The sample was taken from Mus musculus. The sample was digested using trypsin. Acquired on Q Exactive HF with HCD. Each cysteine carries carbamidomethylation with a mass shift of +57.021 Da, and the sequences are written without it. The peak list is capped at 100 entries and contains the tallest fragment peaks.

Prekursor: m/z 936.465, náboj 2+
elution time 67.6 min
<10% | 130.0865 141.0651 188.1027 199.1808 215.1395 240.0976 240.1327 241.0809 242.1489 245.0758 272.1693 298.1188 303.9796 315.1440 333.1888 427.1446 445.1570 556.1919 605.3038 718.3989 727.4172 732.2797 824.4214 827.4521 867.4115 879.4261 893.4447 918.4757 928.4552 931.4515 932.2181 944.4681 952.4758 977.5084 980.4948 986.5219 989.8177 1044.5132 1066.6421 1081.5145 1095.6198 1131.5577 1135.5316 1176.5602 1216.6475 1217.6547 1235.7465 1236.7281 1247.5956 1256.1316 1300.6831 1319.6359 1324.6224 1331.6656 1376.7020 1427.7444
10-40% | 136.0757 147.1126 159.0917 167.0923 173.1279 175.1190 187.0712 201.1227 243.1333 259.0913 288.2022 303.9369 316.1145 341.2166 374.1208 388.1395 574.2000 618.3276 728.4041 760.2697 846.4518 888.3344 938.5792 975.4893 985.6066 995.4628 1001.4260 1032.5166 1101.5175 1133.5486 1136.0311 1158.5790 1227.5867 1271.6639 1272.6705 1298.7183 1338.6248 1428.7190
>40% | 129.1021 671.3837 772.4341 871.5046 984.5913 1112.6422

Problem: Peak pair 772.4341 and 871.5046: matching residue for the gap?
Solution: The peaks are 99.0705 apart, matching valine (V) with residue mass 99.0684.

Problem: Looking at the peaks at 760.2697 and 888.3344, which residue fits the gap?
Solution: The spacing of 128.0647 matches glutamine (Q), whose residue mass is 128.0586.

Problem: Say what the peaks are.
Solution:
y1+: 175.1190
y2+: 288.2022
y6+: 671.3837
y7+: 772.4341
y8+: 871.5046
y9+: 984.5913
y10+: 1112.6422
y11+: 1298.7183
y12+: 1427.7444
b2+: 187.0712
b3+: 316.1145
b4+: 445.1570
b5+: 574.2000
b6+: 760.2697
b7+: 888.3344
b8+: 1001.4260
y10-NH3+: 1095.6198
b4-H2O+: 427.1446
b5-H2O+: 556.1919
a6+: 732.2797
int VT-CO: 173.1279
int VT: 201.1227
int EE-H2O: 241.0809
int QI: 242.1489
int DE: 245.0758
int EE: 259.0913
int WQ: 315.1440
int QIV: 341.2166
int DEE: 374.1208
imm. W: 159.0917

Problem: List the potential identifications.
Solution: ADEEEWQIVTPQTGLR [90%]